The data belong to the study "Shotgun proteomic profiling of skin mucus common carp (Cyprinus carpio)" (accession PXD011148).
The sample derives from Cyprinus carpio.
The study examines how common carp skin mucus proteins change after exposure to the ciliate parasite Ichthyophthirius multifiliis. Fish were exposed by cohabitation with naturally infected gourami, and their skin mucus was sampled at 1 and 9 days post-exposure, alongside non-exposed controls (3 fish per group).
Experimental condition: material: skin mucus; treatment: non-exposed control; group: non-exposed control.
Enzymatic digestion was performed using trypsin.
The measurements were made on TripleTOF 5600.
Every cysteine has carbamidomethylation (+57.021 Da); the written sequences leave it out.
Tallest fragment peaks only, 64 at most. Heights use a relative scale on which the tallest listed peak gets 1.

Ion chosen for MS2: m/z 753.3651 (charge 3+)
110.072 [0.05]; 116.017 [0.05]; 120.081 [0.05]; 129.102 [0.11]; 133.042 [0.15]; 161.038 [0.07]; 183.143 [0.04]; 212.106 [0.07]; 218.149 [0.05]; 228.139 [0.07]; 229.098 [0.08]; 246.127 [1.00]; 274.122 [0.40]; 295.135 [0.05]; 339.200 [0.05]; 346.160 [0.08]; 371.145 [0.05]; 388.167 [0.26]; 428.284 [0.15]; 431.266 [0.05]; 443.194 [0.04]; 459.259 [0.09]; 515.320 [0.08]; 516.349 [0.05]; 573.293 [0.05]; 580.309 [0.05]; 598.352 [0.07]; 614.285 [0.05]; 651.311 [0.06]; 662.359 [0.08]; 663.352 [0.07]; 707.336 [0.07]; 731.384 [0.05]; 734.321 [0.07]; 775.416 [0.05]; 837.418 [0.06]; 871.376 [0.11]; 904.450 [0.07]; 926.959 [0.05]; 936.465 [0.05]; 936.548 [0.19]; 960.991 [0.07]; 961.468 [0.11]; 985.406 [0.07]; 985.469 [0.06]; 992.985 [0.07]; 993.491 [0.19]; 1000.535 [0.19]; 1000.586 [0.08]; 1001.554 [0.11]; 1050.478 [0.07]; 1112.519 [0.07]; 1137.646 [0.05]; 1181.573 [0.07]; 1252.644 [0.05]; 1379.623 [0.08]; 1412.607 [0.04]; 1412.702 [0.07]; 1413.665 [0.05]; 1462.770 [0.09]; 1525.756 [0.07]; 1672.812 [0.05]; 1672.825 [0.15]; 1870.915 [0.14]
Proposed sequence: CINPTFICDHPQIM[+15.9949]SPLAK, firm
Formula: C98H156N26O29S3; Theoretical neutral mass: 2257.0694 Da; Precursor error: +1.8 ppm; Backbone bonds with an ion: 10 of 18; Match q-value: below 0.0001; Measured neutral mass: 2257.073 Da; Residues whose order the peaks leave open: C1-I2, P4-T5, I7-C8, D9-H10, P11-I13, P16-L17, A18-K19
Peak annotations: y(2) 218.149, y(4) 428.284, y(5) 515.320, y(6) 662.359, y(9) 1000.535, y(11) 1252.644, y(13) 1525.756, y(14) 1672.825, y(16) 1870.915, y(17) 2+ 992.985, b(2) 274.122, b(3) 388.167, y(1)-H2O 129.102, y(9)-CH4SO 936.548, y(16)-H2O 2+ 926.959, y(17)-CH4SO 2+ 960.991, b(3)-NH3 371.145, a(1) 133.042, a(2) 246.127, int(PTFI) 459.259, int(PTFICD) 734.321, imm(H) 110.072, imm(F) 120.081